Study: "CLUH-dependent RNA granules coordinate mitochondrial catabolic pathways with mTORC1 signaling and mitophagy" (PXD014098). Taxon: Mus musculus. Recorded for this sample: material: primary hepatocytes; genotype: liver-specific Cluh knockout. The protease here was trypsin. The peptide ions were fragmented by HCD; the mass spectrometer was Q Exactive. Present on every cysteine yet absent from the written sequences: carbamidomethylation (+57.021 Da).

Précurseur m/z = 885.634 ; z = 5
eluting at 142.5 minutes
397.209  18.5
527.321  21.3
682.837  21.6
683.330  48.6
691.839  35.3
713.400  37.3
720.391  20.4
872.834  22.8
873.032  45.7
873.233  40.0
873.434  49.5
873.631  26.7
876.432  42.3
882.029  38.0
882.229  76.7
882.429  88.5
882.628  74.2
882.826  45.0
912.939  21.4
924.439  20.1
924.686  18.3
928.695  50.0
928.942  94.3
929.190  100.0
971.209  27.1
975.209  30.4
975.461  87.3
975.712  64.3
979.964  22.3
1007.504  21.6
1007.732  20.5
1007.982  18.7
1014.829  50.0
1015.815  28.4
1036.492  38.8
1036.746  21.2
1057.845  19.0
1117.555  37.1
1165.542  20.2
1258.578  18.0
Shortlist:
- ALVDKWPDFNTVVVRPREQEM[Oxidation]GDDLDQHTNTYQIYSK - 0.60
- another sequence or form - 0.40
Measured neutral mass: 4423.134 Da
Peak assignments: 882.429 prec-NH3^5+ isotope | 882.229 prec-NH3^5+ | 882.628 prec-NH3^5+ 2nd isotope | 1014.829 b26^3+ | 873.434 prec-CH4SO^5+ 3rd isotope | 683.330 y11-NH3^2+ | 873.032 prec-CH4SO^5+ isotope | 882.826 prec-NH3^5+ 3rd isotope | 873.233 prec-CH4SO^5+ 2nd isotope | 882.029 prec-H2O^5+ | 713.400 b6 | 1117.555 y9 | 691.839 y11^2+ | 872.834 prec-CH4SO^5+ | 682.837 y11-H2O^2+ | 527.321 b5 | 397.209 y3